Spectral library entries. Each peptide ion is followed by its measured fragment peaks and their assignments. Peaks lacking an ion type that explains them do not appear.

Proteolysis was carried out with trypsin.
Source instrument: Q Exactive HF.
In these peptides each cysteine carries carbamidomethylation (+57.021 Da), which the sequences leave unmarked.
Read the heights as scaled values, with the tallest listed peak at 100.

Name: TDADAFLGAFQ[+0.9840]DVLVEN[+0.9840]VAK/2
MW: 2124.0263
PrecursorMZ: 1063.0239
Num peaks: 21
217.082 13 b2
219.112 8 internal AF
258.108 18 internal ADA
288.118 8 b3
344.145 8 internal Q[+0.9840]DV
373.134 8 internal DADA
385.134 9 b4-H2O
403.145 8 b4
474.182 8 b5
561.287 28 y5
603.240 18 b6-H2O
621.250 29 b6
660.355 21 y6
773.437 15 y7
872.506 12 y8
987.535 13 y9
1116.577 20 y10
1263.643 41 y11
1391.702 100 y13
1504.787 51 y14
1651.855 14 y15
Probability: 0.99